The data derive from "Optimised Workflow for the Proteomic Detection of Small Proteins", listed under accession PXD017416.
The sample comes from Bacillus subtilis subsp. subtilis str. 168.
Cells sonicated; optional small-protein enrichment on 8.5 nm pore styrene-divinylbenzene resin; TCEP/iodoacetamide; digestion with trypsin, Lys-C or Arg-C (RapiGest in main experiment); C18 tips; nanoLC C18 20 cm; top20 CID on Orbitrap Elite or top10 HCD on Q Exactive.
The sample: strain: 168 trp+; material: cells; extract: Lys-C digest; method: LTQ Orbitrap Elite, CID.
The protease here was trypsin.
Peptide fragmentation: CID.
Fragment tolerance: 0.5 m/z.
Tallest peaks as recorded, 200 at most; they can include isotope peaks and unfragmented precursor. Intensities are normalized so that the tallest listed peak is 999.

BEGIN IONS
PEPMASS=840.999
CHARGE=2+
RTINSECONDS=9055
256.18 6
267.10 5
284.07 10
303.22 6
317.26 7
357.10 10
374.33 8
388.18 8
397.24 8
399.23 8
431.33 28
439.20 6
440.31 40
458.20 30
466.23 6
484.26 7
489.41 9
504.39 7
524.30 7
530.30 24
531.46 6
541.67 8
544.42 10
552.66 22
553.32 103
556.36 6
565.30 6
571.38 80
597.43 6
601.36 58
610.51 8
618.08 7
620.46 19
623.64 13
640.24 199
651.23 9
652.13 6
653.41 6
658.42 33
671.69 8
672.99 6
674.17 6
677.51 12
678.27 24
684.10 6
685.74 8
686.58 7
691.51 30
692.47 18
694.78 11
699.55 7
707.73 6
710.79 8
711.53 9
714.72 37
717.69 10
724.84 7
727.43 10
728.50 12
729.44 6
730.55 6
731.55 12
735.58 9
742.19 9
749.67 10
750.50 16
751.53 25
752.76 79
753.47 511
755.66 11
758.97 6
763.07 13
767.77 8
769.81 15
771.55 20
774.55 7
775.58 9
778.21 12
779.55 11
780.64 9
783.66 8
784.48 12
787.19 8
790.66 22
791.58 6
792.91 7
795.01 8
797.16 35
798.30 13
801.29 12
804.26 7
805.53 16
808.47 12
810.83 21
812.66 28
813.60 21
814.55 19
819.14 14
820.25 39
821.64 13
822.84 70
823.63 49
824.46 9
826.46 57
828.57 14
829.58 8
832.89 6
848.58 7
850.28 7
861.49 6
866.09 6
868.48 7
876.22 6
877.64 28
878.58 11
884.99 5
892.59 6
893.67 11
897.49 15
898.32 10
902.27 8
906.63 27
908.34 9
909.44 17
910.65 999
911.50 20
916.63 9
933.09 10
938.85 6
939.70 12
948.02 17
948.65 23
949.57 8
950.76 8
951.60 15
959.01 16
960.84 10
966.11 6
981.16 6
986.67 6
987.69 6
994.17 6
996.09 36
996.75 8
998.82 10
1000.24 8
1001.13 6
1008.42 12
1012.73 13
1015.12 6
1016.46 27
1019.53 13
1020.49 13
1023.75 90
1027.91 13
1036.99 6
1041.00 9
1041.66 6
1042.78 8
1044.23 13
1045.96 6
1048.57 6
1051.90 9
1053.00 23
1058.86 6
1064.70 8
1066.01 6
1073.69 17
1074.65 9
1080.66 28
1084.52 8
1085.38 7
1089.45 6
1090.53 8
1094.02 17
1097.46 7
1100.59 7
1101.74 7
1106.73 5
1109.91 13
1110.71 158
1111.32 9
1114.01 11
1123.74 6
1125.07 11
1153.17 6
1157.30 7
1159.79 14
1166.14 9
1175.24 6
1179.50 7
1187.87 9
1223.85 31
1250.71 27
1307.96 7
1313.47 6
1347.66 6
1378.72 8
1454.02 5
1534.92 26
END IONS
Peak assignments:
mz,ion
431.33,y5
601.36,y7
910.65,y10
1023.75,y11
1110.71,y12
1223.85,y13
458.20,b4
571.38,b5
658.42,b6
771.55,b7
1080.66,b10
1250.71,b12
1534.92,b16
440.31,b4-18
553.32,b5-18
640.24,b6-18
753.47,b7-18
911.50,y10+i
ID: [Carbamyl]-IAETLSIPVIGIGAGVK
Posterior probability: 85%
Other contenders: something unlisted - 15%
Modified residues: carbamylation on the N-terminus; Calculated mass: 1679.9822 Da; Share of listed intensity explained: 53%; Cleavages seen: 7 of 16; Taxon: Bacillus subtilis; Neutral mass: 1679.983 Da